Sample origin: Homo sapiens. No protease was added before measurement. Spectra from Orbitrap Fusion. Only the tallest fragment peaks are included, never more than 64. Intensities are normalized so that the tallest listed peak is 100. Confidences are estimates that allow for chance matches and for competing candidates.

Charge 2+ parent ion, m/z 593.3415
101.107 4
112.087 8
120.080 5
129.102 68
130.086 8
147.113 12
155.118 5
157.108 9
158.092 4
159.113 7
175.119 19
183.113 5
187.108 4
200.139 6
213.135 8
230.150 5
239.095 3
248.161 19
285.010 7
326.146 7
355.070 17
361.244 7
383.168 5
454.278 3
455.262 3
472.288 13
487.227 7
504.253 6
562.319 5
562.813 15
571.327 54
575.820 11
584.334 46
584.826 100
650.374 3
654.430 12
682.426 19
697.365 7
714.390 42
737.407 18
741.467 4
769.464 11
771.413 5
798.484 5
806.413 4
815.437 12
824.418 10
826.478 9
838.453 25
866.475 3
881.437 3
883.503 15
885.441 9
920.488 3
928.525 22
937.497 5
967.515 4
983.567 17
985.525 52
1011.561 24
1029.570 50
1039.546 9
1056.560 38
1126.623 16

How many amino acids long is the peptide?
A total of 11 residues.

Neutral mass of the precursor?
(m/z − 1.00728) × 2 = 1184.668 Da.

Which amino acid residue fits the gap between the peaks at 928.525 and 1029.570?
Between the peaks lies a gap of 101.045, matching threonine (T), for which the residue mass is 101.048.

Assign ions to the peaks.
175.119 = y1 +R | 504.253 = y5 | 714.390 = y7 +PI | 815.437 = y8 +T | 928.525 = y9 +L | 1029.570 = y10 +T | 472.288 = b4 | 682.426 = b6 +PI | 769.464 = b7 +S | 826.478 = b8 +G | 883.503 = b9 +G | 1011.561 = b10 +Q | 157.108 = y1-18 | 158.092 = y1-17 | 487.227 = y5-17 | 697.365 = y7-17 | 454.278 = b4-18 | 455.262 = b4-17 | 866.475 = b9-17 | 654.430 = a6 | 741.467 = a7 | 798.484 = a8 | 983.567 = a10 | 584.334 = p-18(2+) | 584.826 = p-17(2+) | 112.087 = Imm-R-17

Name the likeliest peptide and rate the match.
  RTLTPISGGQR, probability 99%
Probable co-eluting peptide: KAFTSSTTLTK, 2+, precursor 592.83. Ions: 147.113 = y1 | 200.139 = b2 | 248.161 = y2 | 361.244 = y3 | 650.374 = y6 | 737.407 = y7 | 824.418 = b8 | 838.453 = y8 | 937.497 = b9 | 985.525 = y9 | 1056.560 = y10